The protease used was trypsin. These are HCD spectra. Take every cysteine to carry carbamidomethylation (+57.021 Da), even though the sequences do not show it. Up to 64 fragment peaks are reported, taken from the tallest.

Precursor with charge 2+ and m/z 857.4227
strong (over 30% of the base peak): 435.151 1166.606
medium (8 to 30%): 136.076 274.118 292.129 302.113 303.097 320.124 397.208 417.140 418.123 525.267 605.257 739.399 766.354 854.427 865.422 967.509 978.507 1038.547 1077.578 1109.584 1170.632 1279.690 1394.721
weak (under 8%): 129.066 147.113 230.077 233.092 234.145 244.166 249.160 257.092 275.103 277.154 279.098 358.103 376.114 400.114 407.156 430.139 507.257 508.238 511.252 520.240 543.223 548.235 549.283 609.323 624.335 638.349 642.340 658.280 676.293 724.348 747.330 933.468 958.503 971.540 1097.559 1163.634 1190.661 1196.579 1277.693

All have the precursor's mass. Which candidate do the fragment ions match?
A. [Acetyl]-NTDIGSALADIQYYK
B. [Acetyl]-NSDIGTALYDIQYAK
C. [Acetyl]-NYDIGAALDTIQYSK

It's C: [Acetyl]-NYDIGAALDTIQYSK. Matches (b and y ions) = 1 for A, 1 for B and 19 for C.

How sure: very high, 99%
Fragment ions: 147.113 y1, 234.145 y2, 397.208 y3, 525.267 y4, 638.349 y5, 739.399 y6, 854.427 y7, 967.509 y8, 1038.547 y9, 1109.584 y10, 1166.606 y11, 1279.690 y12, 1394.721 y13, 320.124 b2, 435.151 b3, 548.235 b4, 605.257 b5, 676.293 b6, 747.330 b7, 507.257 y4-H2O, 508.238 y4-NH3, 302.113 b2-H2O, 303.097 b2-NH3, 417.140 b3-H2O, 418.123 b3-NH3, 658.280 b6-H2O, 129.066 a1, 292.129 a2, 407.156 a3, 520.240 a4, 279.098 int(YD), 136.076 Imm-Y